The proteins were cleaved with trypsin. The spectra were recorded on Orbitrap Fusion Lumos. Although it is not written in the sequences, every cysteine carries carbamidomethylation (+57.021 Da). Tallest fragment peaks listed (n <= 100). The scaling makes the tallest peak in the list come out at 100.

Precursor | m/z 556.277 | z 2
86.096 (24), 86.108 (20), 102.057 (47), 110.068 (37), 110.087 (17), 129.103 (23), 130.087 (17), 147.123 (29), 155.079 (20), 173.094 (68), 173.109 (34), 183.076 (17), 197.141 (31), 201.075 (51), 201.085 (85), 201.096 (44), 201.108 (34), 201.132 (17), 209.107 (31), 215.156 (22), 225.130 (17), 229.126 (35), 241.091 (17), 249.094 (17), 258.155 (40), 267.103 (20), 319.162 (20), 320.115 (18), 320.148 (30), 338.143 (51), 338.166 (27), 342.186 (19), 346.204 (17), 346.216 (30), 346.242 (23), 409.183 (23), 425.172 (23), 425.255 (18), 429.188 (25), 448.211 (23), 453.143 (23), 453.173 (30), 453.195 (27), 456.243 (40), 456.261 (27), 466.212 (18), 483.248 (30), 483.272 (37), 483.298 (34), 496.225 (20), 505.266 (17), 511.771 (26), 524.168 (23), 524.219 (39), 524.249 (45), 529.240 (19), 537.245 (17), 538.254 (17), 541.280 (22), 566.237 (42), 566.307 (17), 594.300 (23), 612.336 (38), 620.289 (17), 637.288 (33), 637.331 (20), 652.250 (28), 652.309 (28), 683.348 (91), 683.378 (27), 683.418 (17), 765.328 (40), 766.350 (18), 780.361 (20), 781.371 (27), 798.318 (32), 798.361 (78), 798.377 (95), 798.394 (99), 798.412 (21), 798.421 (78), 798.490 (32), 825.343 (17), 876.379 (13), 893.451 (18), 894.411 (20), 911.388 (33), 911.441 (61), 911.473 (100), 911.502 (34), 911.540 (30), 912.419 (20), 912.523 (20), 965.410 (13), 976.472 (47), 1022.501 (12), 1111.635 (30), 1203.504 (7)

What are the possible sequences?
AELDAEHAQK
How sure: confident

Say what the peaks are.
{"346.204": "y(3)", "483.272": "y(4)", "683.348": "y(6)", "342.186": "y(6)++", "798.377": "y(7)", "911.473": "y(8)", "456.243": "y(8)++", "201.085": "b(2)", "429.188": "b(4)", "766.350": "b(7)", "965.410": "b(9)", "129.103": "y(1)-H2O", "130.087": "y(1)-NH3", "258.155": "y(2)-NH3", "594.300": "y(5)-H2O", "780.361": "y(7)-H2O", "781.371": "y(7)-NH3", "893.451": "y(8)-H2O", "894.411": "y(8)-NH3", "1022.501": "y(9)-H2O", "183.076": "b(2)-H2O", "173.094": "a(2)", "338.143": "int. AEH", "409.183": "int. AEHA", "453.173": "int. DAEH", "466.212": "int. EHAQ", "86.096": "immonium L/I", "102.057": "immonium E"}

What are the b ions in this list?
b2, b4, b7 and b9.

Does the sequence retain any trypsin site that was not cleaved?
No, none.